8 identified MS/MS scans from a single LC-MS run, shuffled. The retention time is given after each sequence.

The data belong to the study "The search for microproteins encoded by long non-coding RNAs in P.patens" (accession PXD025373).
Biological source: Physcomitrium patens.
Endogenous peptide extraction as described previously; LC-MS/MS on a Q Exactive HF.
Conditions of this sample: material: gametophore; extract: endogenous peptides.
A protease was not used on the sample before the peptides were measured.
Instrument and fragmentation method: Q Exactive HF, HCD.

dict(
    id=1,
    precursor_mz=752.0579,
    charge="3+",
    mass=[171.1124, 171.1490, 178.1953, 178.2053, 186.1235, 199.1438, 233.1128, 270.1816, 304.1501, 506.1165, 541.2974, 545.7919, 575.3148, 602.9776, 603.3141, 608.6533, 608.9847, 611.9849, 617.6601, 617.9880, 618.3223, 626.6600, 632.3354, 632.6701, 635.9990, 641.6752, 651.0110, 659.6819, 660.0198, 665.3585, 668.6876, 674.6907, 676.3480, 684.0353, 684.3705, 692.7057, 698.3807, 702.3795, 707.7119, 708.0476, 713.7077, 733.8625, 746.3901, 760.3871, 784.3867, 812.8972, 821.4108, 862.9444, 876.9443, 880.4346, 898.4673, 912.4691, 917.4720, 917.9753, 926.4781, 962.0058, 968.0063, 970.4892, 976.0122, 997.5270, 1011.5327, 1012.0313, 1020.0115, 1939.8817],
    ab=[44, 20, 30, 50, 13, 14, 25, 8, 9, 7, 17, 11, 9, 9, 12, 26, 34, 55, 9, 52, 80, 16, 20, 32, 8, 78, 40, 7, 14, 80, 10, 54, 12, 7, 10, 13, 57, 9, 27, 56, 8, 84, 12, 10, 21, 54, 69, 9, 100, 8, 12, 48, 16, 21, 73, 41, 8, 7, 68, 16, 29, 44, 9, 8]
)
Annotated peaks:
233.11: y2
304.15: y3
545.79: b8²⁺
676.35: b10²⁺
733.86: b11²⁺
784.39: b12²⁺
812.90: b13²⁺
876.94: b14²⁺
926.48: b15²⁺
976.01: b16²⁺
1011.53: b17²⁺
917.47: b15-H2O²⁺
746.39: p-NH3³⁺
270.18: VVA internal
917.98: b15-H2O²⁺+i
1012.03: b17²⁺+i
Proposed sequence: VLRRESYWFNDTGKVVAVD
Probability correct: 0.99
Other contenders: -
Retention time: 48.6 min

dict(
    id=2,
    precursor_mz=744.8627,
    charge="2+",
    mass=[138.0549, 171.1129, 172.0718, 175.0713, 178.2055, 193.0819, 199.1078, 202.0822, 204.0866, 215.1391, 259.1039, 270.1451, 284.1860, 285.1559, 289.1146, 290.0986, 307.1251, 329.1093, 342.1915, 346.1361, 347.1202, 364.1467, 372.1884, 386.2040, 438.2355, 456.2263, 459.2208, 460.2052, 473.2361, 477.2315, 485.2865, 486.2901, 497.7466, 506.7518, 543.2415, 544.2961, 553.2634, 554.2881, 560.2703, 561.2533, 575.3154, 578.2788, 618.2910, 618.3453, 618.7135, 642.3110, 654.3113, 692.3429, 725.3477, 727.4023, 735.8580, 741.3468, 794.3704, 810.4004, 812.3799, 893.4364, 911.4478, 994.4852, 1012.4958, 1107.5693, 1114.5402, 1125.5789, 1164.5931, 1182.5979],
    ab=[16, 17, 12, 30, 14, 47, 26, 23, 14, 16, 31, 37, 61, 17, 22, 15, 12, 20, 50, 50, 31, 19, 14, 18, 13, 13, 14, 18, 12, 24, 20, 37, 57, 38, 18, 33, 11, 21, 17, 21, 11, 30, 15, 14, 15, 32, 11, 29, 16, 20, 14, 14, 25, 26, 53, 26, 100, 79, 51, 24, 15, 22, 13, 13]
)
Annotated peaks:
193.08: y2
307.13: y3
364.15: y4
477.23: y5
578.28: y6
199.11: b2
270.15: b3
438.24: b5
654.31: b7
741.35: b8
812.38: b9
911.45: b10
1012.50: b11
1125.58: b12
1182.60: b13
175.07: y2-H2O
289.11: y3-H2O
290.10: y3-NH3
346.14: y4-H2O
347.12: y4-NH3
459.22: y5-H2O
460.21: y5-NH3
560.27: y6-H2O
561.25: y6-NH3
794.37: b9-H2O
893.44: b10-H2O
994.49: b11-H2O
1107.57: b12-H2O
1164.59: b13-H2O
171.11: a2
735.86: p-H2O²⁺
172.07: GN internal
202.08: NS internal
215.14: TL internal
259.10: GNS internal
285.16: LGN internal
372.19: LGNS internal
386.20: TLGN internal
543.24: PASESA internal
553.26: PAPASE internal
Proposed sequence: TPAPASESAVTLGNSS
Probability correct: 0.99
Other contenders: -
Retention time: 31.2 min

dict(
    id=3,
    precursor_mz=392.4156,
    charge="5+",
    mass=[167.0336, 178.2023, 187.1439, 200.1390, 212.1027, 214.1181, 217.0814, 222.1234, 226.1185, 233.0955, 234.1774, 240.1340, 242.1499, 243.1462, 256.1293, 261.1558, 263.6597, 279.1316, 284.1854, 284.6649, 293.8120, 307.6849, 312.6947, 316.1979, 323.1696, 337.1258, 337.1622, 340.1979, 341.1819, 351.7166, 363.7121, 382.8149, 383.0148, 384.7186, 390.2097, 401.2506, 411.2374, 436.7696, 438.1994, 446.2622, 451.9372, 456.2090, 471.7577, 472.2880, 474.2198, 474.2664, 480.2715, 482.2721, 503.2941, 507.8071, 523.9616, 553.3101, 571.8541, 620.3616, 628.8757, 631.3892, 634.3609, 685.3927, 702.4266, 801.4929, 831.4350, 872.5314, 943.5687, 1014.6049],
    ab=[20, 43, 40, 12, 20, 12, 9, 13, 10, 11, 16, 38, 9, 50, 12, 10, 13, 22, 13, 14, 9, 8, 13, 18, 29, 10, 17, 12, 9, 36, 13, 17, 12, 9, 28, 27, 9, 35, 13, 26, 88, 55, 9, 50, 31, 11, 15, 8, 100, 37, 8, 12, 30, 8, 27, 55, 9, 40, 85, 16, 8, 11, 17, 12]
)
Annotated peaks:
390.21: y3
503.29: y4
631.39: y5
316.20: y5²⁺
702.43: y6
351.72: y6²⁺
801.49: y7
401.25: y7²⁺
872.53: y8
436.77: y8²⁺
943.57: y9
472.29: y9²⁺
1014.60: y10
507.81: y10²⁺
571.85: y11²⁺
628.88: y12²⁺
451.94: y13³⁺
523.96: y15³⁺
217.08: y2-NH3
243.15: y4-H2O²⁺
307.68: y5-NH3²⁺
685.39: y6-NH3
620.36: y12-NH3²⁺
233.10: a2
200.14: KA internal
212.10: PN internal
214.12: AAA internal
242.15: AAV internal
340.20: PNK internal
411.24: PNKA internal
474.22: EKTD internal
482.27: PNKAA internal
553.31: PNKAAA internal
Proposed sequence: MEKTDPNKAAAVAKLRQS
Probability correct: 0.99
Other contenders: -
Retention time: 16.2 min

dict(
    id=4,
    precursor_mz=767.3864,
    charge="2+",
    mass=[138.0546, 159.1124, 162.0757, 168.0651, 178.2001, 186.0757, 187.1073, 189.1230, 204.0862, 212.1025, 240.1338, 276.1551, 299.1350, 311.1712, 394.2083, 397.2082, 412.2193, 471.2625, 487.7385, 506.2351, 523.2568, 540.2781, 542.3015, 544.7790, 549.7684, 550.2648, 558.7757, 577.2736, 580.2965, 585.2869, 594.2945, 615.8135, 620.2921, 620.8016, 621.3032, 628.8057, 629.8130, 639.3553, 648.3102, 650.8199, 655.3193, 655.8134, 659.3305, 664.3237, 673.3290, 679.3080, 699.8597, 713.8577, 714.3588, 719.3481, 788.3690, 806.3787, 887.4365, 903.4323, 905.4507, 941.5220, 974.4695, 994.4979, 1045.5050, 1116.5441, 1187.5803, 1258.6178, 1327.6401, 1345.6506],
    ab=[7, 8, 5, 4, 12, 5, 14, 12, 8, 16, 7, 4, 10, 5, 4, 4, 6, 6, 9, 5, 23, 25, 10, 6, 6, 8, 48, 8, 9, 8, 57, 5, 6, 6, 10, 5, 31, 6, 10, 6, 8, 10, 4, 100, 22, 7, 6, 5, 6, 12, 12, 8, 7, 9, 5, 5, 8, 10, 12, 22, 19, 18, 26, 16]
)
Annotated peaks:
189.12: y2
276.16: y3
994.50: y11
212.10: b2
299.14: b3
412.22: b4
540.28: b5
903.43: b8
974.47: b9
487.74: b9²⁺
1045.51: b10
523.26: b10²⁺
1116.54: b11
558.78: b11²⁺
1187.58: b12
594.29: b12²⁺
1258.62: b13
629.81: b13²⁺
1345.65: b14
673.33: b14²⁺
394.21: b4-H2O
549.77: b11-H2O²⁺
550.26: b11-NH3²⁺
585.29: b12-H2O²⁺
620.80: b13-H2O²⁺
621.30: b13-NH3²⁺
1327.64: b14-H2O
664.32: b14-H2O²⁺
713.86: b15-H2O²⁺
159.11: SV-CO internal
187.11: SV internal
506.24: PHEAA internal
577.27: PHEAAA internal
714.36: b15-H2O²⁺+i
Proposed sequence: PNSLQPHEAAAAASVA
Probability correct: 0.99
Other contenders: -
Retention time: 27.1 min

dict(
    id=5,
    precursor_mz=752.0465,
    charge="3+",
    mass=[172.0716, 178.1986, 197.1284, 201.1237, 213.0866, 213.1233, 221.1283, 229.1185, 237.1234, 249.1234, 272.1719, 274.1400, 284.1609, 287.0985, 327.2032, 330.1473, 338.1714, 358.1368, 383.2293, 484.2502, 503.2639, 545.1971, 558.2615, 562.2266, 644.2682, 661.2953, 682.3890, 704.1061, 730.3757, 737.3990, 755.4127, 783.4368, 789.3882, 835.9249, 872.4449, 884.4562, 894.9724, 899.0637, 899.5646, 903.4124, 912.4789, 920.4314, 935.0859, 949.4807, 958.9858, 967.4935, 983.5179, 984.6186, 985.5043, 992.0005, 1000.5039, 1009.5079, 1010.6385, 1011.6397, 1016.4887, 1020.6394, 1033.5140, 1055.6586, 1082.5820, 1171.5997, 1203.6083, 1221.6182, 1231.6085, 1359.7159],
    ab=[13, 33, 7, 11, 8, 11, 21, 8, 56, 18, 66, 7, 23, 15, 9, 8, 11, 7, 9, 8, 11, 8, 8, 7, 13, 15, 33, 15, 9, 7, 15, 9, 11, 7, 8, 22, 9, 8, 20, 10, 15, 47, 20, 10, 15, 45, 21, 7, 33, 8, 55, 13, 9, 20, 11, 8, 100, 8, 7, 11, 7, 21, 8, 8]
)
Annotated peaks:
237.12: y2
338.17: y3
1221.62: y11
172.07: b2
287.10: b3
358.14: b4
562.23: b6
661.30: b7
789.39: b8
920.43: b9
1033.51: b10
1231.61: b12
1359.72: b13
958.99: b18²⁺
1009.51: b19²⁺
1203.61: y11-H2O
545.20: b6-NH3
644.27: b7-NH3
1016.49: b10-NH3
835.92: b16-H2O²⁺
1000.50: b19-H2O²⁺
201.12: TV internal
221.13: TF-CO internal
229.12: VE internal
249.12: TF internal
327.20: PTK internal
330.15: PMT internal
558.26: PMTVE internal
Proposed sequence: NGDAGFVKMIPTKPMTVETFA
Probability correct: 0.99
Other contenders: -
Retention time: 62.7 min

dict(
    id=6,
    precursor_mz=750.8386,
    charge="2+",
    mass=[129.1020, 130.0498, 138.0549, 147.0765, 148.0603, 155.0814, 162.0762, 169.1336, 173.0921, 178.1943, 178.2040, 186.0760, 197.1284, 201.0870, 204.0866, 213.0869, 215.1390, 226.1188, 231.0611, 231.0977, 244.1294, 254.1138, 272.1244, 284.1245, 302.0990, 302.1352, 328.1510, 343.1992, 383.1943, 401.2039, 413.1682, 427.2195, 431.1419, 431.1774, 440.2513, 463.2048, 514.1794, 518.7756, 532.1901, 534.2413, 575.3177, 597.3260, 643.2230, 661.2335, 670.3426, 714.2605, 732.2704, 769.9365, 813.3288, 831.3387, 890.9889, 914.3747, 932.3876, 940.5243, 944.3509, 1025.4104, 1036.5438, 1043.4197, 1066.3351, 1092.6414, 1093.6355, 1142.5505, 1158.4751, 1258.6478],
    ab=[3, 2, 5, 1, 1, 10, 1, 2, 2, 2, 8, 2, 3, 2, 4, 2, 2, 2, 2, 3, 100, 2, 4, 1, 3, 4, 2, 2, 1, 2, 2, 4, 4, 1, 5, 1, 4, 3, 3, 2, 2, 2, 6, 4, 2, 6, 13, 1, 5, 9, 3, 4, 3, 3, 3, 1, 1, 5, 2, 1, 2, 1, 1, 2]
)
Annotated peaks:
147.08: y2
244.13: y3
343.20: y4
440.25: y5
670.34: y7
231.06: b2
302.10: b3
431.14: b4
532.19: b5
661.23: b6
732.27: b7
831.34: b8
932.39: b9
1158.48: b11
226.12: y3-H2O
514.18: b5-H2O
643.22: b6-H2O
714.26: b7-H2O
813.33: b8-H2O
914.37: b9-H2O
1043.42: b10-H2O
155.08: PG internal
169.13: PV-CO internal
173.09: AE-CO internal
197.13: PV internal
201.09: AE internal
213.09: ET-H2O internal
231.10: ET internal
284.12: AET-H2O internal
302.14: AET internal
328.15: TEP internal
401.20: TEAV internal
427.22: VTEP internal
431.18: AETE internal
Proposed sequence: DDAETEAVTEPVPGA
Probability correct: 0.99
Other contenders: -
Retention time: 38.0 min

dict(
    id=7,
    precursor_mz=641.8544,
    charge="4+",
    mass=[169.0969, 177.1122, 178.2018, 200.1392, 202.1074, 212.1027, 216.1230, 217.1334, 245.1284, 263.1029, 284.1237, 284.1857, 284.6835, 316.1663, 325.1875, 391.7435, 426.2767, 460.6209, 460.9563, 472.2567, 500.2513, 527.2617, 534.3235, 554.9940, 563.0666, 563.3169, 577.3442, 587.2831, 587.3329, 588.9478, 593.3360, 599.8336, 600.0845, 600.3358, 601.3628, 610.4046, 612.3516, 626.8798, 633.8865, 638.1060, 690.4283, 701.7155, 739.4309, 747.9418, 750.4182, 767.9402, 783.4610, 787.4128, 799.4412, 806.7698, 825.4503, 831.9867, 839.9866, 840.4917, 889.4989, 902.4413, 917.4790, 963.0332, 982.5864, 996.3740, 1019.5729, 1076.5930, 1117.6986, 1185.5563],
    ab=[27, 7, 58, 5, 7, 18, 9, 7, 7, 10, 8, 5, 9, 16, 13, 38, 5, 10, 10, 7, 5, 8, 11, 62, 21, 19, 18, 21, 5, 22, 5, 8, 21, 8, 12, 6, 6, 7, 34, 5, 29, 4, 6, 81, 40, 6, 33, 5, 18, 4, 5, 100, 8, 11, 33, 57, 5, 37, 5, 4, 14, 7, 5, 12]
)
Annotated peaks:
610.40: y5
577.34: y11²⁺
633.89: y12²⁺
690.43: y13²⁺
460.62: y13³⁺
747.94: y14²⁺
783.46: y15²⁺
831.99: y16²⁺
554.99: y16³⁺
889.50: y17²⁺
593.34: y17³⁺
963.03: y18²⁺
1019.57: y19²⁺
1076.59: y20²⁺
750.42: y21³⁺
563.07: y21⁴⁺
799.44: y22³⁺
599.83: y22⁴⁺
169.10: b2
316.17: b3
527.26: b5
787.41: b7
902.44: b8
1185.56: b11
806.77: b23³⁺
739.43: y14-NH3²⁺
212.10: PN internal
217.13: PF-CO internal
245.13: PF internal
263.10: FD internal
284.12: DPA internal
325.19: PNI internal
472.26: FPNI internal
587.28: PNIFD internal
460.96: y13³⁺+i
563.32: y21⁴⁺+i
600.08: y22⁴⁺+i
600.34: y22⁴⁺+2i
Proposed sequence: APFPNIFDPADLLARAASSPRPIK
Probability correct: 0.98
Other contenders: -
Retention time: 66.9 min

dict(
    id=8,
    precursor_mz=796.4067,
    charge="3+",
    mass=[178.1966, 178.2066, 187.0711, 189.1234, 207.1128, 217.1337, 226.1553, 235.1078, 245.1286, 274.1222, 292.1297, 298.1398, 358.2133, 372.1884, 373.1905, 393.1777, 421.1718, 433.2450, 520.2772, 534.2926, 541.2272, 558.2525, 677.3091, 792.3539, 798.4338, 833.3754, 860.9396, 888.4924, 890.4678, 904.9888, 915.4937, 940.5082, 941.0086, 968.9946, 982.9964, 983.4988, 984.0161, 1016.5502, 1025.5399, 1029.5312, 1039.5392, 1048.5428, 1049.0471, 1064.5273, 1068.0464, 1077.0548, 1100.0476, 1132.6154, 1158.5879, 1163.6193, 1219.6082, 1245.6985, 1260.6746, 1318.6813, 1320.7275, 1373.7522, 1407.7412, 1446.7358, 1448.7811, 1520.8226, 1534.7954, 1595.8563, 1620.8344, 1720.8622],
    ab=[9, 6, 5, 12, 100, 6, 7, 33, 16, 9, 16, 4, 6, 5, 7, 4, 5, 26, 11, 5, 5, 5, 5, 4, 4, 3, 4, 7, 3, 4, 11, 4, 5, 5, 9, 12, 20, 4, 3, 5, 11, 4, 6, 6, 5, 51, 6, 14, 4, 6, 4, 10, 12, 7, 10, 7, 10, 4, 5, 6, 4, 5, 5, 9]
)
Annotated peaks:
189.12: y2
433.25: y4
534.29: y5
1320.73: y12
1448.78: y14
1595.86: y15
798.43: y15²⁺
904.99: y17²⁺
940.51: y18²⁺
984.02: y19²⁺
1048.54: y20²⁺
1077.05: y21²⁺
1158.59: y22²⁺
235.11: b2
292.13: b3
421.17: b4
792.35: b8
1100.05: b21²⁺
1373.75: y13-H2O
1039.54: y20-H2O²⁺
1068.05: y21-H2O²⁺
274.12: b3-H2O
207.11: a2
393.18: a4
187.07: GE internal
217.13: PF-CO internal
226.16: PK internal
245.13: PF internal
358.21: PFI internal
372.19: SANV internal
941.01: y18²⁺+i
1049.05: y20²⁺+i
Proposed sequence: AYGESANVFGAPKKQTGFTPFIG
Probability correct: 0.99
Other contenders: -
Retention time: 59.5 min